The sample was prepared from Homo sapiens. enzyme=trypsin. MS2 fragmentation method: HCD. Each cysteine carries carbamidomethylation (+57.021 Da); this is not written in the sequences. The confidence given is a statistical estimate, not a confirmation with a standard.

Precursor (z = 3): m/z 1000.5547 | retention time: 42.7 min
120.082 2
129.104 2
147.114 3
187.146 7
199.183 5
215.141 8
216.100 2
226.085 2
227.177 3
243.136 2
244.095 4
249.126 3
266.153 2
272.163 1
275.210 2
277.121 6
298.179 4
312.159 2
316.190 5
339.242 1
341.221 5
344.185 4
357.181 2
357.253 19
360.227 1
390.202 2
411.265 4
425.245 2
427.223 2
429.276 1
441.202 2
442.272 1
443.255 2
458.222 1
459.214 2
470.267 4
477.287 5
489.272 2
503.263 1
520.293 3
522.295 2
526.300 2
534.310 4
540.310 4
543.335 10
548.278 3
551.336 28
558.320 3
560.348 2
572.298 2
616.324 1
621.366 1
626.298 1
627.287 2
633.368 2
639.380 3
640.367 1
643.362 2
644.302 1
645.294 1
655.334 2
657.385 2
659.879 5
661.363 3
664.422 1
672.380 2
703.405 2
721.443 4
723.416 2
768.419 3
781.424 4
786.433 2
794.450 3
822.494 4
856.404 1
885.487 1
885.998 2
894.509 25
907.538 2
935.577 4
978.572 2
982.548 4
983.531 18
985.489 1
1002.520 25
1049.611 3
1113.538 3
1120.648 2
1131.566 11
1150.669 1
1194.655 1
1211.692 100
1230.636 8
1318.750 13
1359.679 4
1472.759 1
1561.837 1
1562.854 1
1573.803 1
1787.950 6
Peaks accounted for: 894.509 [y17 2+] | 1318.750 [y13] | 659.879 [y13 2+] | 244.095 [b3] | 781.424 [y15 2+] | 794.450 [y7] | 1049.611 [y10] | 147.114 [y1] | 978.572 [y9] | 723.416 [y6] | 275.210 [y2] | 226.085 [b3-H2O] | 560.348 [y5] | 907.538 [y8] | 1120.648 [y11] | 216.100 [a3] | 885.998 [y17-NH3 2+] | 129.104 [y1-H2O] | 1561.837 [y15] | 272.163 [y5-NH3 2+] | 1194.655 [b12-H2O]
Proposed peptides: {"DAGTITGLN(deam)VLRIINEPTAAAIAYGLDKK": "moderate", "DAGTITGLNVLRIINEPTAAAIAYGLDKK at M+1": "very weak"}
Protein: Heat shock-related 70 kDa protein 2 (HSPA2, P54652); Position in protein: 161-189; Organism: Homo sapiens; Measured neutral mass: 2998.642 Da